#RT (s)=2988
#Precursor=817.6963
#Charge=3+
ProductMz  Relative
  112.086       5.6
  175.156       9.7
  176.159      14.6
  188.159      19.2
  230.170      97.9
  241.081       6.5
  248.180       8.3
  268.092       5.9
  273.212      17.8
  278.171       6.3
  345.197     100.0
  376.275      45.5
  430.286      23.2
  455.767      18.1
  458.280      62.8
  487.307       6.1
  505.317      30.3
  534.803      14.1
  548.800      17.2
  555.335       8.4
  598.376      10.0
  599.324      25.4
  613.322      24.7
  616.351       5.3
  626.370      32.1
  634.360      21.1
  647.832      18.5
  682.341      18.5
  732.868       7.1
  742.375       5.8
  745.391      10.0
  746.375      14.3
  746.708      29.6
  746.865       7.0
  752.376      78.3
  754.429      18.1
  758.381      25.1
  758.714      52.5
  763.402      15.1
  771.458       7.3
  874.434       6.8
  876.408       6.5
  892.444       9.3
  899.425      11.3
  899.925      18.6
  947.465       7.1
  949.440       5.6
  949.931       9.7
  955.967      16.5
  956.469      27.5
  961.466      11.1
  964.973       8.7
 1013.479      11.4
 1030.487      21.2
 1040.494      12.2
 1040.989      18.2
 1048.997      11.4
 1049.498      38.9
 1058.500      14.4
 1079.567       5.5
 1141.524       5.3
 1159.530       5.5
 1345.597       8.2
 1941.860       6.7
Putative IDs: {"[+229.1629]-DLPAQRGEES[+79.9663]S[+79.9663]EEEEK[+229.1629]": "secure"}
Formula: C89[13C]8H159N23[15N]2O44P2
Theoretical neutral mass: 2450.0657 Da
Error: +0.6 ppm
Matched intensity: 50%
Cleavages seen: 13 of 15
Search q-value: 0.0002
Protein: HIRA-interacting protein 3 (HIRIP3, Q9BW71)
Location: 150-165
Organism: Homo sapiens
Measured neutral mass: 2450.067 Da
Order not fixed by the main ion series: G7-E8
Matched peaks: imm(R-NH3) at 112.086 | whole tag at 230.170 | b1 at 345.197 | y1 at 376.275 | a2 at 430.286 | b6++ at 455.767 | b2 at 458.280 | y2-H2O at 487.307 | y2 at 505.317 | b8++ at 548.800 | b3 at 555.335 | a4 at 598.376 | b9++ at 613.322 | y3-H2O at 616.351 | b4 at 626.370 | y3 at 634.360 | b10-H3PO4++ at 647.832 | y4-H2O at 745.391 | y4-NH3 at 746.375 | b5 at 754.429 | y4 at 763.402 | y5-H2O at 874.434 | y5 at 892.444 | y6-H3PO4 at 961.466 | b8-NH3 at 1079.567

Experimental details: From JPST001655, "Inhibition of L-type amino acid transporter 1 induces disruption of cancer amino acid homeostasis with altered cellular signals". The sample originates from Homo sapiens. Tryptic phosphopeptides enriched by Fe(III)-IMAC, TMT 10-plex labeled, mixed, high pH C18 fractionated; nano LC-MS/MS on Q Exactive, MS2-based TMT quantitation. Sample conditions: material: biliary tract cancer cells; strain: KKU-100; time: 30 min; extract: Fe(III)-IMAC phosphopeptide enrichment. Protease used: trypsin. Run on Q Exactive.